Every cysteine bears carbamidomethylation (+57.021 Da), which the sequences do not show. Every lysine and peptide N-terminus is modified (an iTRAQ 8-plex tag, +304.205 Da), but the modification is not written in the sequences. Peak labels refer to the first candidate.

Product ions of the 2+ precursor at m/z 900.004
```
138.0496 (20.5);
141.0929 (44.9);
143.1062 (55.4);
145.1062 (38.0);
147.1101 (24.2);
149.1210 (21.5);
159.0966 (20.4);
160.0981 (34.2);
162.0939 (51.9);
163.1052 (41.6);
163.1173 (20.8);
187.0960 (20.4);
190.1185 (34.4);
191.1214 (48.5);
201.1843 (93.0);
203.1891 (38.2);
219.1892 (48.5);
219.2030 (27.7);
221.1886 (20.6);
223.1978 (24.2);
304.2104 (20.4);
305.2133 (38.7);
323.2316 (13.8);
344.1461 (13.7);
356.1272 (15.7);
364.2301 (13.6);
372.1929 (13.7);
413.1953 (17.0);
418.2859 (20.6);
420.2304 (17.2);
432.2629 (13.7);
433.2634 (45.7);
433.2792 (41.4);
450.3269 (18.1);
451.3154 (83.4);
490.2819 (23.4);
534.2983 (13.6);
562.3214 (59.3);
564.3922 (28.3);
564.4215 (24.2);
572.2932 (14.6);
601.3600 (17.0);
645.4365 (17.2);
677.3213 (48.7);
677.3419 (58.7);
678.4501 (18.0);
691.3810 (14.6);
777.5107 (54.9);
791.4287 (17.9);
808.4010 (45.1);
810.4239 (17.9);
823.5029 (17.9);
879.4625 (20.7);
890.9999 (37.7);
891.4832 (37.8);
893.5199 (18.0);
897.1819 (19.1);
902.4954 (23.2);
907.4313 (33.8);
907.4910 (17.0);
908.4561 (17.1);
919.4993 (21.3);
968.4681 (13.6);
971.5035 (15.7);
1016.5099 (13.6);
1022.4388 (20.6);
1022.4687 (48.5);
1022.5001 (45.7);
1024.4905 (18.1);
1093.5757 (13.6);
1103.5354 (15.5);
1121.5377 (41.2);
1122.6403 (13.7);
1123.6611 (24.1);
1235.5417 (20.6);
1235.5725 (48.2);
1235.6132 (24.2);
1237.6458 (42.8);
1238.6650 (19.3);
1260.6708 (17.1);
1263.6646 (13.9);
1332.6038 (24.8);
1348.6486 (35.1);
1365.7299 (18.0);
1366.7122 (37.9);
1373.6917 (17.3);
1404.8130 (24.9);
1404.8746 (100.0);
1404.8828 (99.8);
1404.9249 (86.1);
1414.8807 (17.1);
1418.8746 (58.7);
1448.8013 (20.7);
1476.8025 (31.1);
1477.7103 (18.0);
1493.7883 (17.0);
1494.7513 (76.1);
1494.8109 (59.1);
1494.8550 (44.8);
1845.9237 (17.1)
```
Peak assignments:
* 451.3154 = y1 +K
* 564.3922 = y2 +L
* 678.4501 = y3 +N
* 777.5107 = y4 +V
* 1122.6403 = y7 +MVD
* 1237.6458 = y8 +D
* 1366.7122 = y9 +E
* 433.2634 = b1 +Q
* 562.3214 = b2 +E
* 677.3419 = b3 +D
* 907.4313 = b5 +MV
* 1022.4687 = b6 +D
* 1121.5377 = b7 +V
* 1235.5725 = b8 +N
* 1348.6486 = b9 +L
* 1103.5354 = b7-H2O
* 890.9999 = prec-H2O^2
* 891.4832 = prec-NH3^2
* 305.2133 = tag ion
Proposed sequence: QEDMVDVNLK
Confidence: 99%
Modified residues: only the fixed ones | Monoisotopic mass: 1797.9756 Da | Share of listed intensity explained: 25% | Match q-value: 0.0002 | Precursor neutral mass: 1797.993 Da

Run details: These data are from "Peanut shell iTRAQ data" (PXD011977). The sample is from Arachis hypogaea. Recorded for this sample: run type: fraction series; material: shell; extract: high-pH reversed-phase peptide fraction; itraq channels: mixed treatment conditions. Proteins were digested with trypsin. Spectra from TripleTOF 5600.